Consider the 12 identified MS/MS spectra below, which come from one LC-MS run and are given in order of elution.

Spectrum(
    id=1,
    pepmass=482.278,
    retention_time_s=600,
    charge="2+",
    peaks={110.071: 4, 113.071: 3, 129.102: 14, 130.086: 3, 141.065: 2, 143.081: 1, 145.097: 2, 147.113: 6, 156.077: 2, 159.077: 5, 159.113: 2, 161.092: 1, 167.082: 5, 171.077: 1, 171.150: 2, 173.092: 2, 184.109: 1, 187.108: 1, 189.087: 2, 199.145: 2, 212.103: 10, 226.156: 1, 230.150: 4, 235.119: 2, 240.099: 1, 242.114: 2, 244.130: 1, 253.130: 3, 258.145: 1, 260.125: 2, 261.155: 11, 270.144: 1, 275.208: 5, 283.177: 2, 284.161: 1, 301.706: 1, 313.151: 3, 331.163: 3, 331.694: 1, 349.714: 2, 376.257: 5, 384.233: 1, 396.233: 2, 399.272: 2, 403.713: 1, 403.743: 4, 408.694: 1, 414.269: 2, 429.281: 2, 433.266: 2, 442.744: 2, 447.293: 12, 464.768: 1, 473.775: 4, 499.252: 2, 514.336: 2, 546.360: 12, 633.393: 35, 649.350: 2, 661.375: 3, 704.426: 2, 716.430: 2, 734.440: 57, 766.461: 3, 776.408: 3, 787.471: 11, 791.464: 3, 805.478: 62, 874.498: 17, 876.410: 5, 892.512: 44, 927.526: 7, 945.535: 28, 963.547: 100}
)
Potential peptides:
- ASATSVATKK (99%)
Calculated mass: 962.5397 Da
Cleavages seen: 9 of 9
Taxon: Homo sapiens
Peak labels:
y1+	147.113
y2+	275.208
y3+	376.257
y4+	447.293
y5+	546.360
y6+	633.393
y7+	734.440
y8+	805.478
y9+	892.512
b2+	159.077
b4+	331.163
y1-H2O+	129.102
y1-NH3+	130.086
y4-H2O+	429.281
y7-H2O+	716.430
y8-H2O+	787.471
y9-H2O+	874.498
b2-H2O+	141.065
b3-H2O+	212.103
b4-H2O+	313.151
b6-H2O+	499.252
precursor+	963.547
internal-AT-CO	145.097
internal-SV-CO	159.113
internal-TS-CO	161.092
internal-TS-H2O	171.077
internal-AT	173.092
internal-SV	187.108
internal-TS	189.087
internal-TK	230.150
internal-SAT-H2O	242.114
internal-SVA	258.145
internal-SAT	260.125

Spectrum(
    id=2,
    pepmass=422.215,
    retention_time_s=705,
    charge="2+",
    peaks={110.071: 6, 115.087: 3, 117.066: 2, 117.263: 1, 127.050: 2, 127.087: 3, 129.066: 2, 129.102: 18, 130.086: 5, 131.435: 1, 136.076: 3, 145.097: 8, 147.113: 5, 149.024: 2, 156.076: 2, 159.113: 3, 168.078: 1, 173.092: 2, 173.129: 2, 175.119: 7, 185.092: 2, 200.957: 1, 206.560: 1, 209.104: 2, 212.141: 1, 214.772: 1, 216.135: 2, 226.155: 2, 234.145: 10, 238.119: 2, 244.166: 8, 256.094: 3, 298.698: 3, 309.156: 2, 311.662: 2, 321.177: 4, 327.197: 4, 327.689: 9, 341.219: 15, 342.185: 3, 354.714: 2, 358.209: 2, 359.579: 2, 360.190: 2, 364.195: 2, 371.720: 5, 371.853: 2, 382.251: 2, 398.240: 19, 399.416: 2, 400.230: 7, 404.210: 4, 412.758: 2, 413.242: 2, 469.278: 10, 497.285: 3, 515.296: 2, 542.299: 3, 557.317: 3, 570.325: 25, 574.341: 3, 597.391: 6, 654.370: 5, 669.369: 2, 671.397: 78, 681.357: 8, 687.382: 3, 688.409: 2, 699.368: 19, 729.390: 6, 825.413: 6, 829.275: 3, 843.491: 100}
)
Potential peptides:
- GSETAGPPK (99%)
Calculated mass: 842.4134 Da
Cleavages seen: 7 of 8
Taxon: Homo sapiens
Peak labels:
y1+	147.113
y2+	244.166
y3+	341.219
y4+	398.240
y5+	469.278
y6+	570.325
y7+	699.368
y1-H2O+	129.102
y1-NH3+	130.086
y2-H2O+	226.155
y7-H2O+	681.357
b2-H2O+	127.050
b3-H2O+	256.094
a2+	117.066

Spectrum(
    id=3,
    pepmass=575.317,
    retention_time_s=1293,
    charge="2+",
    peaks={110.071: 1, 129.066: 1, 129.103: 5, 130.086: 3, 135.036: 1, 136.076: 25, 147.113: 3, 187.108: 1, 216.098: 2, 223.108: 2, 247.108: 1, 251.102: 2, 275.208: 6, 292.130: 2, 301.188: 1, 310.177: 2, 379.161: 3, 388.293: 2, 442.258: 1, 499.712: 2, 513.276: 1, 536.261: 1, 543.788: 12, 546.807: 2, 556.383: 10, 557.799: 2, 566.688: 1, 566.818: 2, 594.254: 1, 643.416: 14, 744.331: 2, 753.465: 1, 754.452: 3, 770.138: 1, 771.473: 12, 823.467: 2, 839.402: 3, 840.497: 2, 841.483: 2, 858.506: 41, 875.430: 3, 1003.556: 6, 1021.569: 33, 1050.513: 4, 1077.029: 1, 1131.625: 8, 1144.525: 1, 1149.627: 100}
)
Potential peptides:
- GAYSQSPAIKK (99%)
Calculated mass: 1148.6190 Da
Cleavages seen: 9 of 10
Taxon: Homo sapiens
Peak labels:
y1+	147.113
y2+	275.208
y3+	388.293
y5+	556.383
y6+	643.416
y7+	771.473
y8+	858.506
y9+	1021.569
y10++	546.807
b2+	129.066
b3+	292.130
b4+	379.161
b6+	594.254
b9+	875.430
y1-H2O+	129.103
y1-NH3+	130.086
y7-H2O+	753.465
y7-NH3+	754.452
y8-H2O+	840.497
y8-NH3+	841.483
y9-H2O+	1003.556
b8-H2O+	744.331
precursor+	1149.627
internal-SQ	216.098
internal-YS-CO	223.108
internal-YS	251.102
immonium Y	136.076

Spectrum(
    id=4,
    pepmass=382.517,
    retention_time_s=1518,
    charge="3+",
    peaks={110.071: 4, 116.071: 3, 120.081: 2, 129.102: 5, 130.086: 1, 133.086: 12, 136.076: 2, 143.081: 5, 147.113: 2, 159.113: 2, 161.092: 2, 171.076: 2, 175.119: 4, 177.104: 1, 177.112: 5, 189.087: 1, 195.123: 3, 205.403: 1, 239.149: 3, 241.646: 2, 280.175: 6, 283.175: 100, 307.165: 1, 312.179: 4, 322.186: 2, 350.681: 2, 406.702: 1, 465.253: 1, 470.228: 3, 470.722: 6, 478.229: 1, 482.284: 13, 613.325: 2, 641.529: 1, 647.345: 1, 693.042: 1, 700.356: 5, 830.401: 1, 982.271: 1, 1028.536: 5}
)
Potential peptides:
- STQESMGLHR (99%)
Calculated mass: 1144.5295 Da
Cleavages seen: 6 of 9
Taxon: Homo sapiens
Peak labels:
y1+	175.119
y2+	312.179
y4+	482.284
y4++	241.646
y5+	613.325
y5++	307.165
y6+	700.356
y6++	350.681
b2+	189.087
y4-NH3+	465.253
y8-H2O++	470.228
y8-NH3++	470.722
b2-H2O+	171.076
a2+	161.092
immonium H	110.071

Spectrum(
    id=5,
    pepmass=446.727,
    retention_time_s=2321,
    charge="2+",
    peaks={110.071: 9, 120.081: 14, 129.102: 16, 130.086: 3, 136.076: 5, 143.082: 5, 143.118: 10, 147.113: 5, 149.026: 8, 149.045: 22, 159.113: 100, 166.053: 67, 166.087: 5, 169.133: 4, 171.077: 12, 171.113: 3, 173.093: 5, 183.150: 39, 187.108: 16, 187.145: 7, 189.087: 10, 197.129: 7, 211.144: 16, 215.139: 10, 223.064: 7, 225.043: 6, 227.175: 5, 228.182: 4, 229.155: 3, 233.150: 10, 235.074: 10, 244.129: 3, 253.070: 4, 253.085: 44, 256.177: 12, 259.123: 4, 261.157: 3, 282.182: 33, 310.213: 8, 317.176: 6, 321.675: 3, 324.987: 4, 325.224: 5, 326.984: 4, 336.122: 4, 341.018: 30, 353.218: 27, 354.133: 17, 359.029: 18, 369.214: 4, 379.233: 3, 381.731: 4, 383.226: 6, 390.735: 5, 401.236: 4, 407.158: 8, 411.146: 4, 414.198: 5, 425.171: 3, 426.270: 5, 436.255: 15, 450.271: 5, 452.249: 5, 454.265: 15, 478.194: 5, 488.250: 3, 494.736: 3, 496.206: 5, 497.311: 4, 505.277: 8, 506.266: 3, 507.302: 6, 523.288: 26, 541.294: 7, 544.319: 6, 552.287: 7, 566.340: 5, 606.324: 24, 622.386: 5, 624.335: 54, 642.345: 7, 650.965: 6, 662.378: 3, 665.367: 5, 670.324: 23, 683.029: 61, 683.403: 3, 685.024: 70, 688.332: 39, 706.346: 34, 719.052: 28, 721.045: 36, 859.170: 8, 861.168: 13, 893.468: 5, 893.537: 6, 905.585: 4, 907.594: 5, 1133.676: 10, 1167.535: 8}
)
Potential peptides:
- SVPLAATSM[Oxidation] (99%)
Calculated mass: 891.4372 Da
Cleavages seen: 6 of 8
Taxon: Homo sapiens
Peak labels:
y1+	166.053
y2+	253.085
y3+	354.133
y4+	425.171
y5+	496.206
y7+	706.346
b2+	187.108
y2-CH4SO+	189.087
y2-H2O+	235.074
y3-H2O+	336.122
y4-H2O+	407.158
y5-H2O+	478.194
y7-CH4SO+	642.345
y7-H2O+	688.332
b4-H2O+	379.233
b5-H2O+	450.271
a2+	159.113
internal-AAT	244.129
internal-PLA	282.182
internal-VPL	310.213
internal-PLAA	353.218
internal-PLAAT	454.265

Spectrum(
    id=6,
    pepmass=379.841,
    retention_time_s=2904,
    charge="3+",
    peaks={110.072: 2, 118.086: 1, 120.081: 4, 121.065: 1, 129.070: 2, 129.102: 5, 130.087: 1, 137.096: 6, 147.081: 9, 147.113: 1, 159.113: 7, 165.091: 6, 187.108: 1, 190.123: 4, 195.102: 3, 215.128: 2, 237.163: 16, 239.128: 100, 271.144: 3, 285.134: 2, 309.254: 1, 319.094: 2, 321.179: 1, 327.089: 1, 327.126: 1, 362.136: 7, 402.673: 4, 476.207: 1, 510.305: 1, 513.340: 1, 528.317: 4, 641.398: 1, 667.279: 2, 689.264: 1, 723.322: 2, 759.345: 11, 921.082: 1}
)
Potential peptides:
- SVFHEEMMK (90%)
Calculated mass: 1136.4995 Da
Cleavages seen: 4 of 8
Taxon: Homo sapiens
Peak labels:
y1+	147.113
y5+	667.279
y6++	402.673
y7++	476.207
b2+	187.108
y1-H2O+	129.102
y1-NH3+	130.087
a2+	159.113
immonium H	110.072
immonium F	120.081

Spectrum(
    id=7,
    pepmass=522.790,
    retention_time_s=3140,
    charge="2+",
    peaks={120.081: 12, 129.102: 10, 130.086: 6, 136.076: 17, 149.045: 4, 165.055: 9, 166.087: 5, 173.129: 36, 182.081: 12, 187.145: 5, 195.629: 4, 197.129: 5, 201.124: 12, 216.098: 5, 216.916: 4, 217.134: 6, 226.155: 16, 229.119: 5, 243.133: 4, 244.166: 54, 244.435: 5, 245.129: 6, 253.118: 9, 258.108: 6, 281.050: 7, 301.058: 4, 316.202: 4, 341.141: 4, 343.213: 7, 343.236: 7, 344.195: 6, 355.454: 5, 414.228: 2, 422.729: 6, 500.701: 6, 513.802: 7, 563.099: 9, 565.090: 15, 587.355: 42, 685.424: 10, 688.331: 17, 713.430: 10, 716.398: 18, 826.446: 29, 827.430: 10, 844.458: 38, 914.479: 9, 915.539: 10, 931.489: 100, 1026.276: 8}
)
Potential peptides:
- ISQEPFVPK (99%)
Calculated mass: 1043.5651 Da
Cleavages seen: 6 of 8
Taxon: Homo sapiens
Peak labels:
y2+	244.166
y3+	343.236
y5+	587.355
y6+	716.398
y7+	844.458
y7++	422.729
y8+	931.489
b2+	201.124
y1-H2O+	129.102
y1-NH3+	130.086
y2-H2O+	226.155
y7-H2O+	826.446
y7-NH3+	827.430
a2+	173.129
internal-VP	197.129
internal-SQ	216.098
internal-PF-CO	217.134
internal-PF	245.129
internal-QE	258.108
internal-PFV	344.195
immonium F	120.081

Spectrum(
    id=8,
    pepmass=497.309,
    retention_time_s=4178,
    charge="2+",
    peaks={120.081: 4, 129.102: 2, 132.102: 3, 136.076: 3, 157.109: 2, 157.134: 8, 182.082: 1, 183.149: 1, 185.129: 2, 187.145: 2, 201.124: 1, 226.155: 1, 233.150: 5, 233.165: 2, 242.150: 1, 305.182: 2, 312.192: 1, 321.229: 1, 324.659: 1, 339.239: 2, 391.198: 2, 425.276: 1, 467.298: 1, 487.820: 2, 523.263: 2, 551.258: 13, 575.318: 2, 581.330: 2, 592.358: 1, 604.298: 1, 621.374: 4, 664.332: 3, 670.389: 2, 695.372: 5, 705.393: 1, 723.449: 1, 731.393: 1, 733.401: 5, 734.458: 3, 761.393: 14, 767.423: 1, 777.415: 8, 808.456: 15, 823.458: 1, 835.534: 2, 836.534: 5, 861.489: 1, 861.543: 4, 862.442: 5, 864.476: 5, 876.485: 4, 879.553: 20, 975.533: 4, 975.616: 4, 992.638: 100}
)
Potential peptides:
- KPIPANLQL (90%)
Calculated mass: 992.6019 Da
Cleavages seen: 5 of 8
Taxon: Homo sapiens
Peak labels:
y1+	132.102
b2+	226.155
b3+	339.239
b6+	621.374
b7+	734.458
y2-H2O+	242.150
b3-H2O+	321.229

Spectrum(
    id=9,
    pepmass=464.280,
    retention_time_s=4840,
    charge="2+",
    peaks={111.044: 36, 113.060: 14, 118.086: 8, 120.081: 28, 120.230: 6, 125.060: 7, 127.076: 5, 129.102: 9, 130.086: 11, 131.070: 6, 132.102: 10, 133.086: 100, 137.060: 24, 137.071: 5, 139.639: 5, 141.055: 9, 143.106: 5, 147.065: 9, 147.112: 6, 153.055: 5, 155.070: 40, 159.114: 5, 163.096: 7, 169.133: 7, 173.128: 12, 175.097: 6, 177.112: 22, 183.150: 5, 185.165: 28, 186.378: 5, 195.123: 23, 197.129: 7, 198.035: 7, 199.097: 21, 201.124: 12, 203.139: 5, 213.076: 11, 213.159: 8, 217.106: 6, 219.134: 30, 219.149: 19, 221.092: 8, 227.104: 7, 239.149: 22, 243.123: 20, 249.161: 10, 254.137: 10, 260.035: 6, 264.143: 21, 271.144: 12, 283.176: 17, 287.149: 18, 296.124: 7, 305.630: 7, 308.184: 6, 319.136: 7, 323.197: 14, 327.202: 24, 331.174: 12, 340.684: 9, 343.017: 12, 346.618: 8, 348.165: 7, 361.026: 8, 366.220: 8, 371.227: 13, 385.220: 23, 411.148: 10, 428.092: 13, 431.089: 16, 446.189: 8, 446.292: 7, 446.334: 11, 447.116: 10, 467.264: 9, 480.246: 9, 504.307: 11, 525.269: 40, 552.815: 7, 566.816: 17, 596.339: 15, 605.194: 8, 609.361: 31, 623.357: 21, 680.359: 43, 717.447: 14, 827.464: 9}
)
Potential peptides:
- VINPTAITV (90%)
Calculated mass: 926.5437 Da
Cleavages seen: 6 of 8
Taxon: Homo sapiens
Peak labels:
y1+	118.086
y2+	219.134
y5+	504.307
b2+	213.159
b3+	327.202
b6+	596.339
y2-H2O+	201.124
a2+	185.165

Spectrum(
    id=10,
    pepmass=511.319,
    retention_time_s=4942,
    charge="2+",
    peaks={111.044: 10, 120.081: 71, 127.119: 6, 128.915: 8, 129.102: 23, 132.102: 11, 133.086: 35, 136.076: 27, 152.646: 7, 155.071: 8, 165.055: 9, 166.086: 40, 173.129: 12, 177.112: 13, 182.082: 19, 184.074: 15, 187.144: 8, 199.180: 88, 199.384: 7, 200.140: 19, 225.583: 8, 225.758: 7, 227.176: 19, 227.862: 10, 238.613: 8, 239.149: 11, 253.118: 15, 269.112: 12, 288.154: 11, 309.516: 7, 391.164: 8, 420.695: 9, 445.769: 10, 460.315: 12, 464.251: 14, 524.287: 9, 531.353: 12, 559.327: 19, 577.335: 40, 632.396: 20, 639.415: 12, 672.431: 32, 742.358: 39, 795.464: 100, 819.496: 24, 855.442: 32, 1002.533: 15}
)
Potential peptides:
- IIYTAKISL (99%)
Calculated mass: 1020.6219 Da
Cleavages seen: 5 of 8
Taxon: Homo sapiens
Peak labels:
y1+	132.102
y4+	460.315
y5+	531.353
y6+	632.396
y7+	795.464
b2+	227.176
b8++	445.769
a2+	199.180
internal-YTAK	464.251
immonium Y	136.076

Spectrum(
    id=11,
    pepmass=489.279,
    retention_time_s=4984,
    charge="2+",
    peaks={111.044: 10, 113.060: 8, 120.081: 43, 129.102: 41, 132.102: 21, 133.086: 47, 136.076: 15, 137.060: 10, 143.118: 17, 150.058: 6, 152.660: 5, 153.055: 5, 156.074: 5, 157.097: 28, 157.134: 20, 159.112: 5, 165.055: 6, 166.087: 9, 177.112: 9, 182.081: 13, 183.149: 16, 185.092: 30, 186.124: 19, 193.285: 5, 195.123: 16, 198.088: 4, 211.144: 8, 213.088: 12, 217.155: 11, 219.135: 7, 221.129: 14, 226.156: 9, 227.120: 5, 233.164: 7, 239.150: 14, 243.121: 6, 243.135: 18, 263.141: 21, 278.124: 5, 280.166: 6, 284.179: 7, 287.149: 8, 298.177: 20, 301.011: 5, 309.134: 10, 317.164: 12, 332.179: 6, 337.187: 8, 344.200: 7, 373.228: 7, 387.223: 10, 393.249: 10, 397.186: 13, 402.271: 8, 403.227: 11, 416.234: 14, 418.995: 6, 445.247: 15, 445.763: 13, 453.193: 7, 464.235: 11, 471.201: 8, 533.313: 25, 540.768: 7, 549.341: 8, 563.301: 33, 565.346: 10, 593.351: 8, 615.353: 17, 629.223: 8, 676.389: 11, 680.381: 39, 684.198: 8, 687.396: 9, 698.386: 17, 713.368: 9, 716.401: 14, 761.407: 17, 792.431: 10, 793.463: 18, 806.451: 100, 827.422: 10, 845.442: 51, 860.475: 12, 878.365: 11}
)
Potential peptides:
- SPLFMGKVV (99%)
Calculated mass: 976.5416 Da
Cleavages seen: 7 of 8
Taxon: Homo sapiens
Peak labels:
y2+	217.155
y4+	402.271
y5+	533.313
y6+	680.381
y7+	793.463
y8++	445.763
b2+	185.092
b3+	298.177
b4+	445.247
b7+	761.407
b8+	860.475
y6-NH3++	332.179
b3-H2O+	280.166
a2+	157.097
internal-MGK	317.164
internal-MGKV	416.234
internal-FMGK	464.235
immonium F	120.081

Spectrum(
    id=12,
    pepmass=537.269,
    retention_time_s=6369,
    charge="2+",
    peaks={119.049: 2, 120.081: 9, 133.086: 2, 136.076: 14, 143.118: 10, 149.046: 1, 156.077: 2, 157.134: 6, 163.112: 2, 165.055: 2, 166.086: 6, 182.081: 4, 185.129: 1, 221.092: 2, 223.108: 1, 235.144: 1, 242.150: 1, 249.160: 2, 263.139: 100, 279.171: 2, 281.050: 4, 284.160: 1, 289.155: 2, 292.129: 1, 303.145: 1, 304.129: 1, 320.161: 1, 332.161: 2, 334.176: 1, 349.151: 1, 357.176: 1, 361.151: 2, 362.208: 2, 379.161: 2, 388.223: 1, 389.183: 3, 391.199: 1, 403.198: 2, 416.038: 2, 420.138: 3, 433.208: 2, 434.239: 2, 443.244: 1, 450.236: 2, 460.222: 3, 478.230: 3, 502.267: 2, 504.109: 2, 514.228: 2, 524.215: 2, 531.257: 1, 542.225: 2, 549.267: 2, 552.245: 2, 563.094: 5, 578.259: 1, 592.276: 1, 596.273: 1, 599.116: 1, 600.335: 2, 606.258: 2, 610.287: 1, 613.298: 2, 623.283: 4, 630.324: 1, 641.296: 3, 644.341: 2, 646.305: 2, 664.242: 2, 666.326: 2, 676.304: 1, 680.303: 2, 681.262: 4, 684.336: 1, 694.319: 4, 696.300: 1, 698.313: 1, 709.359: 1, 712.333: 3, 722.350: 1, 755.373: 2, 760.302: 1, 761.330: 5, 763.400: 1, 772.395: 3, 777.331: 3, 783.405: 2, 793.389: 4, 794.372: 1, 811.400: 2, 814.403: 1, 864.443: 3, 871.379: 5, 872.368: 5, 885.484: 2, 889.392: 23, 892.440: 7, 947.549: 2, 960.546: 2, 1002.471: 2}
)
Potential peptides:
- GIYGASYVPF (98%)
Calculated mass: 1072.5229 Da
Cleavages seen: 6 of 9
Taxon: Homo sapiens
Peak labels:
y1+	166.086
y2+	263.139
y3+	362.208
b3+	334.176
b4+	391.199
b6+	549.267
b7+	712.333
b8+	811.400
y7-H2O+	722.350
b6-H2O+	531.257
b7-H2O+	694.319
b8-H2O+	793.389
a2+	143.118
a7+	684.336
a8+	783.405
internal-YG	221.092
internal-YGA	292.129
internal-YGAS	379.161
immonium F	120.081
immonium Y	136.076

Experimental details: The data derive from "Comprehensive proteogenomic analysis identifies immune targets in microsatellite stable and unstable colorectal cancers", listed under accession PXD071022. The sample analysed here came from Homo sapiens. Undigested sample; no protease applied. Measured on Orbitrap Ascend.